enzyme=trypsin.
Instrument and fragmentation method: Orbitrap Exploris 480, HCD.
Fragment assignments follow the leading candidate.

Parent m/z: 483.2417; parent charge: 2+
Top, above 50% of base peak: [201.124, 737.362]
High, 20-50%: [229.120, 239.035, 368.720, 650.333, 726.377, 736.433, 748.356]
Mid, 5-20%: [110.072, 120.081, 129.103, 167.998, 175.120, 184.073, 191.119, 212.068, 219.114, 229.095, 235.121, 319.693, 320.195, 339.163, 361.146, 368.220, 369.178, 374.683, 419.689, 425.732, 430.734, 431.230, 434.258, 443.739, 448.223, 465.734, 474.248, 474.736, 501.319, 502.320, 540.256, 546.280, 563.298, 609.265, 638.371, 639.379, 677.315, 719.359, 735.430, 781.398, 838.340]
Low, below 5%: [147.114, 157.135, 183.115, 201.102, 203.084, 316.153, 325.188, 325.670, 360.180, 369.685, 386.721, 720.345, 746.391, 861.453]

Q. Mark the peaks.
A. 147.114: y1+, 434.258: y3+, 563.298: y4+, 650.333: y5+, 325.670: y5++, 737.362: y6+, 425.732: y7++, 229.120: b2+, 316.153: b3+, 129.103: y1-H2O+, 546.280: y4-NH3+, 719.359: y6-H2O+, 720.345: y6-NH3+, 360.180: y6-H2O++, 201.124: a2+, 474.736: p-NH3++

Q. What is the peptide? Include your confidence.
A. DLSSEMRK - 99%

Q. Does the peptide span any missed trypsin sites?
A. The chain stayed uncut after R7, which makes 1.

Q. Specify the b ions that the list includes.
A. b2 and b3.

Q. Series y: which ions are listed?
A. y1, y3, y4, y5, y6 and y7.